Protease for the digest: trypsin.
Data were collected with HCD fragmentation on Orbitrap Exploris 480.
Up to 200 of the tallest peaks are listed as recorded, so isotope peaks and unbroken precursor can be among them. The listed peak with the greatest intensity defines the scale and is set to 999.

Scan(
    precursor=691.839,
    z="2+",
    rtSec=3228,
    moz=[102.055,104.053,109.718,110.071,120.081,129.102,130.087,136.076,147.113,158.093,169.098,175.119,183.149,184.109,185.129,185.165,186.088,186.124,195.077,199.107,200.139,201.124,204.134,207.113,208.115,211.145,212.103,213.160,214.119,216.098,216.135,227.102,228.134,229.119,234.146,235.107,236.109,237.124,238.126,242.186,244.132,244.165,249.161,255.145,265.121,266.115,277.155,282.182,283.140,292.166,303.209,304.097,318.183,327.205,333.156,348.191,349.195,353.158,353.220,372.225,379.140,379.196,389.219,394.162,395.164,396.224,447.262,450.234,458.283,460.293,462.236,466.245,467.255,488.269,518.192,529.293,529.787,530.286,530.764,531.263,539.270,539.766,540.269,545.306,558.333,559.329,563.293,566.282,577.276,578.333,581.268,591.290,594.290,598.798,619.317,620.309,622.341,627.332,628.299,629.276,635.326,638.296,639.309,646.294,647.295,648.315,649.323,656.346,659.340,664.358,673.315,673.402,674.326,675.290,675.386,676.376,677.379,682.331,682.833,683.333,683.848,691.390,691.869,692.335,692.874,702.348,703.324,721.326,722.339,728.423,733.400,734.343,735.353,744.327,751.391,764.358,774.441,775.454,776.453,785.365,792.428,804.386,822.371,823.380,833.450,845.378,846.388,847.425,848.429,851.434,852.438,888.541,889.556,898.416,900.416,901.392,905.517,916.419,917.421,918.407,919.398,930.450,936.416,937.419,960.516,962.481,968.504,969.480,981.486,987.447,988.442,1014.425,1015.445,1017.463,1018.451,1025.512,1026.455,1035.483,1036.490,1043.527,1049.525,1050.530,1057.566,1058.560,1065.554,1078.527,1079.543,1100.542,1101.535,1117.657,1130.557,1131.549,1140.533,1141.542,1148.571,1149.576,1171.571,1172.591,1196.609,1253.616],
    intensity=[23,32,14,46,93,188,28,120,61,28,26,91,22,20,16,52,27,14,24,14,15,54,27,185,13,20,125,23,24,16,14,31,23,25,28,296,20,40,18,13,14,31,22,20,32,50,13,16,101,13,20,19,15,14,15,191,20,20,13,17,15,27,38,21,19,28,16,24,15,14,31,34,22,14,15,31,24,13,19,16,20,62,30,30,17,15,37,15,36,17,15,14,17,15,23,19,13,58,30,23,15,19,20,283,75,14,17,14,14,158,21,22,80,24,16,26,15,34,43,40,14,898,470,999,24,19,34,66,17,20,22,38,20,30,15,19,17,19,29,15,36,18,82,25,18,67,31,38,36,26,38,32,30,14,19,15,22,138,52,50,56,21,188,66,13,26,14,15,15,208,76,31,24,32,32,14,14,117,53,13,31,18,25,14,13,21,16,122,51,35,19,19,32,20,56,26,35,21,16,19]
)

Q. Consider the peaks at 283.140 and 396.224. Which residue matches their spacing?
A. Taking the difference yields 113.084, in agreement with leucine or isoleucine (L/I), residue mass 113.084.

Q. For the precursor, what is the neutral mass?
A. Mass (neutral) 1381.663 Da, computed as (m/z − 1.00728) × 2.

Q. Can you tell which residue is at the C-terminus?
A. R, arginine.

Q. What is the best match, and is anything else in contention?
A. NPALAATYDYQR (high)

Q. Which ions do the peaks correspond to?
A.
| m/z | ion |
|---|---|
| 136.076 | imm Y |
| 158.093 | y(1)-17 |
| 175.119 | y(1) |
| 184.109 | a(2) |
| 195.077 | b(2)-17 |
| 212.103 | b(2) |
| 255.145 | a(3) |
| 266.115 | b(3)-17 |
| 282.182 | int(PAL) |
| 283.140 | b(3) |
| 327.205 | int(ALAA) |
| 353.220 | int(PALA) |
| 379.196 | b(4)-17 |
| 396.224 | b(4) |
| 450.234 | b(5)-17 |
| 466.245 | y(3) |
| 467.255 | b(5) |
| 577.276 | y(10)-18^2+ |
| 581.268 | y(4) |
| 682.833 | parent-18^2+ |
| 683.333 | parent-18^2+ isotope |
| 744.327 | y(5) |
| 845.378 | y(6) |
| 846.388 | y(6) isotope |
| 898.416 | y(7)-18 |
| 900.416 | b(9)-17 |
| 916.419 | y(7) |
| 917.421 | y(7) isotope |
| 987.447 | y(8) |
| 988.442 | y(8) isotope |
| 1100.542 | y(9) |
| 1171.571 | y(10) |
Probably co-isolated: ASGHVDAFNDPLIDNRDSK, charge 3, m/z 691.00; its peaks: y(1) 147.113, b(3) 216.098, y(2) 234.146, b(4) 353.158, y(5) 619.317, y(6) 734.343, y(7) 847.425, y(8) 960.516, b(10) 1014.425, y(9) 1057.566, y(10) 1172.591